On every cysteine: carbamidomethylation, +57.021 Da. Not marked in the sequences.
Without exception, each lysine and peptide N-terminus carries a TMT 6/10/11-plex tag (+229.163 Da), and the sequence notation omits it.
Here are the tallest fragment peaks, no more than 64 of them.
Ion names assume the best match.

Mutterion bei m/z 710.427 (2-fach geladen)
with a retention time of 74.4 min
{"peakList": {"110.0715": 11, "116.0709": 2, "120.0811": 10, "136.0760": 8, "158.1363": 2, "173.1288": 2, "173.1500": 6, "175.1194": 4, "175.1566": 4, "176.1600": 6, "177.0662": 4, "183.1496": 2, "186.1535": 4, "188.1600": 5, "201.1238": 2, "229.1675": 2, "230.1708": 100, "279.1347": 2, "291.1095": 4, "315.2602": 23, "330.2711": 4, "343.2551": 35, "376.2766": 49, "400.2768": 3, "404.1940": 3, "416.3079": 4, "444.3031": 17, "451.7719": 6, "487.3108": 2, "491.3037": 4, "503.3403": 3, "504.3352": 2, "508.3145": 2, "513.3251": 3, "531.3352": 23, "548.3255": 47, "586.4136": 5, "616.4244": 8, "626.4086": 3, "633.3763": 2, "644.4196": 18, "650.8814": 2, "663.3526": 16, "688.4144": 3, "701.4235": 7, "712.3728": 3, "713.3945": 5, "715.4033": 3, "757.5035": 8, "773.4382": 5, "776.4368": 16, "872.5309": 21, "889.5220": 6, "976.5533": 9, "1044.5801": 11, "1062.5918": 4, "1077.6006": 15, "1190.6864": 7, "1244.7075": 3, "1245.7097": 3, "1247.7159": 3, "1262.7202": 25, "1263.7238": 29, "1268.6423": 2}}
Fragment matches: 376.2766 [y1+ +K] | 491.3037 [y2+ +D] | 548.3255 [y3+ +G] | 663.3526 [y4+ +N(+0.98)] | 776.4368 [y5+ +I] | 889.5220 [y6+ +I] | 976.5533 [y7+ +S] | 1077.6006 [y8+ +T] | 343.2551 [b1+ +L] | 444.3031 [b2+ +T] | 531.3352 [b3+ +S] | 644.4196 [b4+ +I] | 757.5035 [b5+ +I] | 872.5309 [b6+ +N(+0.98)] | 1044.5801 [b8+ +GD] | 513.3251 [b3-H2O+] | 626.4086 [b4-H2O+] | 315.2602 [a1+] | 416.3079 [a2+] | 503.3403 [a3+] | 616.4244 [a4+] | 701.4235 [precursor-H2O++] | 173.1288 [internal SI-CO] | 201.1238 [internal SI] | 230.1708 [intact tag]
Call: LTSIIN(+0.98)GDK
Conf.: 99%
Modified residues: deamidation on N6; Monoisotopic mass: 1418.8386 Da; Backbone bonds with an ion: 8 of 8; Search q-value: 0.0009; Residues the ladder does not order: none

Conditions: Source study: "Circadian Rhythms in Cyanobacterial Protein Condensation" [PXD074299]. Source organism: Synechococcus elongatus PCC 7942 = FACHB-805. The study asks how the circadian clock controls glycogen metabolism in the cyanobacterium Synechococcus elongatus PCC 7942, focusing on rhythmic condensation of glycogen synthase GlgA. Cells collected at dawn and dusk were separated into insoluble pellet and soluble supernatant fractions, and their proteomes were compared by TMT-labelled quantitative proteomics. Enzyme used for proteolysis: trypsin. Measured on Orbitrap Fusion Lumos (HCD).